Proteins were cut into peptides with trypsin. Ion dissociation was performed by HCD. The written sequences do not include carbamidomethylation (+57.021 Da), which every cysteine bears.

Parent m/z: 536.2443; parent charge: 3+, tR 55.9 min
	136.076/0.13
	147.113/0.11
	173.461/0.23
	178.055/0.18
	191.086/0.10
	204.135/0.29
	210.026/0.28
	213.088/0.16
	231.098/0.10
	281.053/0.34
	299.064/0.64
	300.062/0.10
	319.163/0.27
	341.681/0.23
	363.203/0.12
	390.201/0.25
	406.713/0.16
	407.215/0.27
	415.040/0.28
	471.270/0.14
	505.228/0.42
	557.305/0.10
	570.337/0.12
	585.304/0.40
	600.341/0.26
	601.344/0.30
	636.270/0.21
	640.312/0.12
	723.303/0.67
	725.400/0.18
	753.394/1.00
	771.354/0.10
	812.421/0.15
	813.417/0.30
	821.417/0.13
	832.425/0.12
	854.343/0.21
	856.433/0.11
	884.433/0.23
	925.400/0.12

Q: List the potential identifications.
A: LGREEPAMSMDAN(deam)GK, probability 0.99

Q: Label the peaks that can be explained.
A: y1 = 147.11, y2 = 204.14, y3 = 319.16, b6(2+) = 341.68, y4 = 390.20, y5 = 505.23, a5 = 557.31, b5 = 585.30, y6 = 636.27, y7 = 723.30, a7 = 725.40, b7 = 753.39, y8 = 854.34, a8 = 856.43, b8 = 884.43

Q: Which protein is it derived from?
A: Coatomer subunit beta' (COPB2, P35606), residues 299 to 313.

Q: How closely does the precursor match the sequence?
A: By calculation the m/z is 536.2448, which means an error of -1.0 ppm.

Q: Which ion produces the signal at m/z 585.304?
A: Ion: b5. m/z: 585.304. Corresponds to the first 5 residues (LGREE), charge 1+.